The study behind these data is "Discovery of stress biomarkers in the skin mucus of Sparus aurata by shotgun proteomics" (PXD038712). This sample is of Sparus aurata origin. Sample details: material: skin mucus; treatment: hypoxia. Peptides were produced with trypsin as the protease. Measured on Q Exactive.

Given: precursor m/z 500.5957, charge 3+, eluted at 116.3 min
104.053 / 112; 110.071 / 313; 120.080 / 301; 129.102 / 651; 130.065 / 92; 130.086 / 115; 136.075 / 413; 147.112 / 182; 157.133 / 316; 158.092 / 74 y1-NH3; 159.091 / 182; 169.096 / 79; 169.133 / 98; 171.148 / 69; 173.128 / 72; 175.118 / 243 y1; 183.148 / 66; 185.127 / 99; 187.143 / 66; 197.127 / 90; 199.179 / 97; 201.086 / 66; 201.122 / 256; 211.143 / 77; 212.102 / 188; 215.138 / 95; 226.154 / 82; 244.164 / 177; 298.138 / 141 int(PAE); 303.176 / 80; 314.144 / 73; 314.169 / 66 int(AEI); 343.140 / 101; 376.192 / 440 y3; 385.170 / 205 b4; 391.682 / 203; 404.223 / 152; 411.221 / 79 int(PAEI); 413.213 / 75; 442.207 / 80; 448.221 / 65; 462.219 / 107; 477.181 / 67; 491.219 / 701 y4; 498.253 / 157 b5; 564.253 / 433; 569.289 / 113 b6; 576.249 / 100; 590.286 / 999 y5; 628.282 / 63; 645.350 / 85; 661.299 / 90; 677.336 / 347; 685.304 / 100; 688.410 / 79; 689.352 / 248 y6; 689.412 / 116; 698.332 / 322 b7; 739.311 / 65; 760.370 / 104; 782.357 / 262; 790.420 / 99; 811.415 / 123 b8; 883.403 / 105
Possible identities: {"SPAEIAELVVDNSR": "99%"}
Modifications: none; Monoisotopic mass: 1498.7627 Da; Mass error: +1.7 ppm; Intensity explained: 35%; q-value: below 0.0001; Protein match: Acidic leucine-rich nuclear phosphoprotein 32 family member (ANP32E, A0A671UMS9); Taxon: Sparus aurata; Measured neutral mass: 1498.765 Da; Order not shown by the fragments: S1-E4, N12-S13
Probably co-isolated: ALSDHHVYLEGTLLKPNMVTPGHSC(+57.02)PK/6 at m/z 501.09, with y1 147.112, b2 185.127, y2 244.164, y5 628.282, b6 661.299, y6 685.304, b7 760.370, y7 782.357, y8 883.403